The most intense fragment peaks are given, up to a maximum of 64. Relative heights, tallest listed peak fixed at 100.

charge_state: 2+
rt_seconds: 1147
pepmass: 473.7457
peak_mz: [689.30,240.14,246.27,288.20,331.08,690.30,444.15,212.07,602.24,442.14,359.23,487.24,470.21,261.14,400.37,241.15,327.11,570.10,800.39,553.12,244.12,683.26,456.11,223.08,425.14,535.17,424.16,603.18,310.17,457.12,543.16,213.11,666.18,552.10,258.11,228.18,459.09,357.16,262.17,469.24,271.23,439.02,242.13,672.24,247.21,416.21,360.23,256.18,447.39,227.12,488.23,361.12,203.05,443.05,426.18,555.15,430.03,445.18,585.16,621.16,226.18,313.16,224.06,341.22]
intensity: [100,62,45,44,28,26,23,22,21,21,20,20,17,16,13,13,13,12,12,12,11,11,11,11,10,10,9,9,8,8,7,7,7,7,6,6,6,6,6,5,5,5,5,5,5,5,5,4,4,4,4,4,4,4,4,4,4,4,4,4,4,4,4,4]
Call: EQSDQLVK - 0.99
Formula: C39H67N11O16
Intensity explained: 54%
Backbone bonds with an ion: 5 of 7
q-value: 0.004
Organism: Bacillus subtilis
Order taken from the database: E1-Q2, V7-K8
Explained peaks: 228.18 (y2-H2O); 240.14 (b2-H2O); 244.12 (y4^2); 246.27 (y2); 258.11 (b2); 327.11 (b3-H2O); 341.22 (y3-H2O); 359.23 (y3); 360.23 (y3 13C); 442.14 (b4-H2O); 469.24 (y4-H2O); 470.21 (y4-NH3); 487.24 (y4); 488.23 (y4 13C); 570.10 (b5-H2O); 602.24 (y5); 603.18 (y5 13C); 683.26 (b6-H2O); 689.30 (y6); 690.30 (y6 13C); 800.39 (b7 or y7-NH3)

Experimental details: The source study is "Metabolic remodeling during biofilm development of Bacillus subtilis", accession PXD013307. Species: Bacillus subtilis subsp. subtilis NCIB 3610 = ATCC 6051 = DSM 10. Experimental condition: strain: NCIB 3610; material: pellicle biofilm cells; time: 32 h. Proteolysis was carried out with trypsin. The method of fragmentation was HCD. MS2 resolution: low (0.5 m/z tolerance).